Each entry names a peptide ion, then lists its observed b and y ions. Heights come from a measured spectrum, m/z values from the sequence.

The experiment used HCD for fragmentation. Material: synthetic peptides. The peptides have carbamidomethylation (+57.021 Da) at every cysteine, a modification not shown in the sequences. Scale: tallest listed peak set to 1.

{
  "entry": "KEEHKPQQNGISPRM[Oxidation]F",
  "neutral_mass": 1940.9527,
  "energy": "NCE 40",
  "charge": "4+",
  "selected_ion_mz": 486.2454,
  "mass": [166.086, 258.145, 262.627, 283.641, 313.122, 326.674, 327.157, 375.201, 387.187, 392.863, 439.230, 469.223, 469.232, 524.246, 533.261, 560.281, 562.279, 566.276, 588.791, 645.333, 652.341, 653.308, 766.392, 823.413, 877.453],
  "int": [0.13, 0.08, 0.02, 0.25, 0.03, 0.03, 0.10, 0.02, 0.17, 0.03, 0.06, 0.13, 0.13, 0.42, 0.04, 0.06, 0.06, 0.96, 0.57, 0.05, 0.17, 1.00, 0.05, 0.03, 0.03],
  "ion": ["y(1)", "b(2)", "b(4)++", "y(4)++", "y(2)", "b(5)++", "y(5)++", "b(6)++", "b(3)", "b(10)+++", "b(7)++", "y(3)", "y(8)++", "b(4)", "y(9)++", "b(9)++", "y(14)+++", "y(4)", "b(10)++", "b(11)++", "b(5)", "y(5)", "y(6)", "y(7)", "b(7)"]
}

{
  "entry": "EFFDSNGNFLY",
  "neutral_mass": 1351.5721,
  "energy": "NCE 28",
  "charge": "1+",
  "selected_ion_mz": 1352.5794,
  "mass": [277.118, 295.165, 424.187, 442.234, 539.214, 556.277, 626.246, 727.341, 740.289, 797.310, 814.373, 911.353, 929.400, 1058.421, 1076.468, 1171.505],
  "int": [0.19, 0.03, 0.08, 0.03, 0.17, 0.02, 0.15, 0.07, 0.15, 0.25, 0.10, 0.41, 0.11, 1.00, 0.08, 0.25],
  "ion": ["b(2)", "y(2)", "b(3)", "y(3)", "b(4)", "y(4)", "b(5)", "y(6)", "b(6)", "b(7)", "y(7)", "b(8)", "y(8)", "b(9)", "y(9)", "b(10)"]
}

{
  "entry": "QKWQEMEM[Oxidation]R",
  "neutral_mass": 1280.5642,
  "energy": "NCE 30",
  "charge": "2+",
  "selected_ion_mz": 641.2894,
  "mass": [175.119, 257.161, 322.154, 443.240, 451.197, 577.260, 582.237, 711.280, 839.339, 1025.418],
  "int": [0.22, 0.10, 0.23, 0.25, 0.11, 0.20, 0.28, 0.37, 0.52, 1.00],
  "ion": ["y(1)", "b(2)", "y(2)", "b(3)", "y(3)", "y(8)++", "y(4)", "y(5)", "y(6)", "y(7)"]
}

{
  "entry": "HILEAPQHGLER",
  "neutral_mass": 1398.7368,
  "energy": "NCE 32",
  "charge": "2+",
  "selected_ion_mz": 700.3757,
  "mass": [251.150, 364.234, 418.722, 454.241, 474.267, 493.277, 564.314, 575.304, 611.326, 631.846, 789.425, 836.437, 907.474, 1036.517, 1149.601, 1225.632, 1262.685],
  "int": [0.60, 0.10, 0.04, 0.02, 0.05, 0.10, 0.12, 0.07, 0.03, 0.08, 0.02, 0.41, 0.22, 0.25, 1.00, 0.02, 0.15],
  "ion": ["b(2)", "b(3)", "y(7)++", "y(8)++", "y(4)", "b(4)", "b(5)", "y(10)++", "y(5)", "y(11)++", "b(7)", "y(7)", "y(8)", "y(9)", "y(10)", "b(11)", "y(11)"]
}

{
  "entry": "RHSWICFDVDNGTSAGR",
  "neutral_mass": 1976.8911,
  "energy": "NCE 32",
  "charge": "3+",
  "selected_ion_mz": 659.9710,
  "mass": [175.119, 232.140, 284.143, 294.167, 303.178, 340.685, 381.199, 390.210, 420.700, 491.257, 494.235, 548.279, 551.748, 567.279, 601.282, 658.796, 662.322, 680.363, 777.349, 840.393, 876.417, 987.462, 991.444, 1102.489, 1138.512, 1201.557, 1298.543, 1316.584],
  "int": [0.08, 0.06, 0.17, 0.15, 0.10, 0.10, 0.13, 0.26, 0.35, 0.21, 0.06, 0.47, 0.66, 0.50, 0.03, 0.09, 0.67, 0.91, 1.00, 0.28, 0.37, 0.08, 0.31, 0.46, 0.19, 0.03, 0.07, 0.05],
  "ion": ["y(1)", "y(2)", "b(4)++", "b(2)", "y(3)", "b(5)++", "b(3)", "y(4)", "b(6)++", "y(5)", "b(7)++", "y(6)", "b(8)++", "b(4)", "b(9)++", "b(10)++", "y(7)", "b(5)", "y(8)", "b(6)", "y(9)", "b(7)", "y(10)", "b(8)", "y(11)", "b(9)", "y(12)", "b(10)"]
}

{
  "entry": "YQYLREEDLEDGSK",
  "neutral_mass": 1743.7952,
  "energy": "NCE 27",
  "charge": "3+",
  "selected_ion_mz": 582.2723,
  "mass": [147.113, 234.145, 291.166, 292.129, 324.664, 362.692, 382.177, 406.193, 427.214, 455.193, 491.735, 535.236, 549.249, 568.277, 589.270, 605.791, 645.812, 648.320, 670.312, 724.378, 727.344, 763.347, 791.373, 853.420, 892.389, 1021.432, 1097.490, 1177.533, 1210.574],
  "int": [0.02, 0.01, 0.06, 0.18, 0.01, 0.01, 0.01, 0.03, 0.01, 0.01, 0.01, 0.02, 0.01, 0.01, 0.04, 0.01, 0.11, 0.04, 0.01, 0.01, 1.00, 0.02, 0.18, 0.01, 0.01, 0.01, 0.01, 0.01, 0.01],
  "ion": ["y(1)", "y(2)", "y(3)", "b(2)", "y(6)++", "b(5)++", "y(7)++", "y(4)", "b(6)++", "b(3)", "b(7)++", "y(5)", "b(8)++", "b(4)", "y(10)++", "b(9)++", "y(11)++", "y(6)", "b(10)++", "b(5)", "y(12)++", "y(7)", "y(13)++", "b(6)", "y(8)", "y(9)", "b(8)", "y(10)", "b(9)"]
}